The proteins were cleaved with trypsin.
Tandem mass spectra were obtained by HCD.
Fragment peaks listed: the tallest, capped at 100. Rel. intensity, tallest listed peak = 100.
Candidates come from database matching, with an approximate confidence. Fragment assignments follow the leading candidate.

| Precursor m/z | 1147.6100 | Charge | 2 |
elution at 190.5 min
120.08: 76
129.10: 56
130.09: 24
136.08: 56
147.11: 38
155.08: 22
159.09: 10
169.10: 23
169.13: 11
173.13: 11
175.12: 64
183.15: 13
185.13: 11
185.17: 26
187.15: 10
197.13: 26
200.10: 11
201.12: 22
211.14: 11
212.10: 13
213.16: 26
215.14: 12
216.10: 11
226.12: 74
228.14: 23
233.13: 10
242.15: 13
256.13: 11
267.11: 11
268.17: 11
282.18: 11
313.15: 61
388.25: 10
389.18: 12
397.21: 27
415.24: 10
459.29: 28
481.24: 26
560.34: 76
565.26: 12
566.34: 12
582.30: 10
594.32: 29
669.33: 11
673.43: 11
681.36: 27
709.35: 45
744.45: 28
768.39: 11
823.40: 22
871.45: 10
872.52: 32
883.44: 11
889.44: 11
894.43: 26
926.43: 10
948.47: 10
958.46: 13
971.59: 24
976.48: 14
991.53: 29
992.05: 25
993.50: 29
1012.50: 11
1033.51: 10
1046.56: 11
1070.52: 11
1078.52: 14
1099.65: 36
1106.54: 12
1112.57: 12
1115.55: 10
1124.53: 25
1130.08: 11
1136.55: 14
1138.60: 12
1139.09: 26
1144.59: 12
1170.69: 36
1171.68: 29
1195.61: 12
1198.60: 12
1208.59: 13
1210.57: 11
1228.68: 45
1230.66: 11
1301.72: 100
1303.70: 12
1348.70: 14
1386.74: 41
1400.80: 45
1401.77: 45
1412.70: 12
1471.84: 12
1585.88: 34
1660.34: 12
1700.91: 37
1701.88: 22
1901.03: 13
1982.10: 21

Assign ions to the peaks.
147.11 -> y(1)+, 388.25 -> y(3)+, 459.29 -> y(4)+, 560.34 -> y(5)+, 673.43 -> y(6)+, 744.45 -> y(7)+, 872.52 -> y(8)+, 971.59 -> y(9)+, 1099.65 -> y(10)+, 1170.69 -> y(11)+, 1301.72 -> y(12)+, 1400.80 -> y(13)+, 1471.84 -> y(14)+, 1585.88 -> y(15)+, 1700.91 -> y(16)+, 1982.10 -> y(19)+, 991.53 -> y(19)++, 226.12 -> b(2)+, 313.15 -> b(3)+, 481.24 -> b(5)+, 594.32 -> b(6)+, 709.35 -> b(7)+, 823.40 -> b(8)+, 894.43 -> b(9)+, 993.50 -> b(10)+, 1124.53 -> b(11)+, 129.10 -> y(1)-H2O+, 130.09 -> y(1)-NH3+, 976.48 -> b(10)-NH3+, 1106.54 -> b(11)-H2O+, 681.36 -> a(7)+, 1138.60 -> p-H2O++, 1139.09 -> p-NH3++, 169.10 -> int PA, 185.13 -> int AL, 187.15 -> int IT-CO, 197.13 -> int IT-H2O, 200.10 -> int AQ, 215.14 -> int IT, 216.10 -> int QS, 228.14 -> int QV, 242.15 -> int QL, 256.13 -> int SPA, 282.18 -> int PAL, 397.21 -> int PALD

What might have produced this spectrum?
PQSPALDNAVMAQVQAITAQLK
Conf.: 99%

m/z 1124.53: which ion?
At m/z 1124.53 the ion is b(11)+, which denotes the first 11 residues (PQSPALDNAVM), charge 1+.

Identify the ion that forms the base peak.
The signal at m/z 1301.72 is annotated y(12)+: the last 12 residues (MAQVQAITAQLK), charge 1+.

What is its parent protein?
SR-related and CTD-associated factor 4 (SCAF4, O95104), residues 214 to 235.

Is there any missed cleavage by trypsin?
No missed sites.